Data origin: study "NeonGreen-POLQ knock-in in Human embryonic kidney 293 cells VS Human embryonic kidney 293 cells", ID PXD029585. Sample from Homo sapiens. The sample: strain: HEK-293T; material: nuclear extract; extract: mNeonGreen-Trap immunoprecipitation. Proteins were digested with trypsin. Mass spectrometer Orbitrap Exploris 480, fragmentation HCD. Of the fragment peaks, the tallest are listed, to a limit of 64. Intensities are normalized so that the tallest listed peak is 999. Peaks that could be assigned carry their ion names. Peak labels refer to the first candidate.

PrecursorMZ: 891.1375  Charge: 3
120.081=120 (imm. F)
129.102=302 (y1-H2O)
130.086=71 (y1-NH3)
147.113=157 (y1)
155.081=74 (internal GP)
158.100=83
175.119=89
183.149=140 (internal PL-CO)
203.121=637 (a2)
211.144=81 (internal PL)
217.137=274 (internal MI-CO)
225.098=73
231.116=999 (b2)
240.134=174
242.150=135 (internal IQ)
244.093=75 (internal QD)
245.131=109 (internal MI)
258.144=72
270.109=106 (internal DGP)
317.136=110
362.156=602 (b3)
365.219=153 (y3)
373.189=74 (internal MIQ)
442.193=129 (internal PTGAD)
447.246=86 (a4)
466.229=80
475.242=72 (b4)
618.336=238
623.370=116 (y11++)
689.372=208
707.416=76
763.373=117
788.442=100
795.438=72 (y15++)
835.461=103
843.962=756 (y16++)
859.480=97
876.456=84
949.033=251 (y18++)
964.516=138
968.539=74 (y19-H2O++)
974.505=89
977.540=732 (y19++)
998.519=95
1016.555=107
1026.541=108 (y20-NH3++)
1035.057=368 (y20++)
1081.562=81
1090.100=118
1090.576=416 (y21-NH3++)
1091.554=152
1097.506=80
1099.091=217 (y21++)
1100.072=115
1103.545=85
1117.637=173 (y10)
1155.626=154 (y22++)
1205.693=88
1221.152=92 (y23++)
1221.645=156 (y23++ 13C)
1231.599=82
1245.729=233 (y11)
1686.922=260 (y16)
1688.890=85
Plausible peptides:
1. MVMIQDGPLPTGADKPLRITGDAFK: 99%
Modifications: none
Monoisotopic mass: 2670.3873 Da
Matched intensity: 74%
Cleavages seen: 12 of 24
Protein's organism: Homo sapiens